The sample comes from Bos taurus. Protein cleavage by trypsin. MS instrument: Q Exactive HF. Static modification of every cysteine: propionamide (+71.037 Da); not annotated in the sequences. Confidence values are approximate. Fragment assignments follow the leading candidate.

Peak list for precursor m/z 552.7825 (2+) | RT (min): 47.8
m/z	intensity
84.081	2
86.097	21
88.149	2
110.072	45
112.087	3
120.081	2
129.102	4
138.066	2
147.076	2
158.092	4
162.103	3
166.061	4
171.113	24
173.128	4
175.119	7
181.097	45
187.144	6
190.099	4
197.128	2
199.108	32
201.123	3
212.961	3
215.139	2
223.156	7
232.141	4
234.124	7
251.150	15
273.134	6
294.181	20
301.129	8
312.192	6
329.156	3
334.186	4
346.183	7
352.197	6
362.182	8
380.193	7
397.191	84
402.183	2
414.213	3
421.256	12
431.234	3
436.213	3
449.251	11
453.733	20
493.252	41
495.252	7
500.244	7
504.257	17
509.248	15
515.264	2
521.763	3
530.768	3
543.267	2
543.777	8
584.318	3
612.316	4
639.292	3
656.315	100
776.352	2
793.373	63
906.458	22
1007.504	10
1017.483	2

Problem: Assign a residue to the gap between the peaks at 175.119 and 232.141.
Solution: The residue mass of glycine (G) is 57.021, which matches the gap of 57.022.

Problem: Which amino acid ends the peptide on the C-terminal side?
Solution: That is arginine (R).

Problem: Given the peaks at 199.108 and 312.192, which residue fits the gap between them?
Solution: The difference is 113.084, which corresponds to leucine or isoleucine (L/I), residue mass 113.084.

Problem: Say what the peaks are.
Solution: [(175.119, "y1"), (232.141, "y2"), (346.183, "y3"), (493.252, "y4"), (656.315, "y5"), (793.373, "y6"), (397.191, "y6^2+"), (906.458, "y7"), (453.733, "y7^2+"), (1007.504, "y8"), (504.257, "y8^2+"), (199.108, "b2"), (312.192, "b3"), (449.251, "b4"), (612.316, "b5"), (380.193, "b6^2+"), (158.092, "y1-NH3"), (329.156, "y3-NH3"), (639.292, "y5-NH3"), (776.352, "y6-NH3"), (495.252, "y8-H2O^2+"), (181.097, "b2-H2O"), (294.181, "b3-H2O"), (171.113, "a2"), (421.256, "a4"), (584.318, "a5"), (543.777, "precursor-H2O^2+"), (187.144, "int TL-CO"), (197.128, "int TL-H2O"), (215.139, "int TL"), (223.156, "int LH-CO"), (251.150, "int LH"), (273.134, "int HY-CO"), (301.129, "int HY"), (334.186, "int TLH-H2O"), (352.197, "int TLH"), (414.213, "int LHY"), (515.264, "int TLHY"), (86.097, "imm. L/I"), (110.072, "imm. H"), (112.087, "imm. R-NH3"), (120.081, "imm. F")]

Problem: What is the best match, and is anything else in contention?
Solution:
  PTLHYFNGR (prob. 99%)

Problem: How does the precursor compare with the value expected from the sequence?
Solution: The theoretical value, m/z 552.7829, yields a relative error of -0.7 ppm.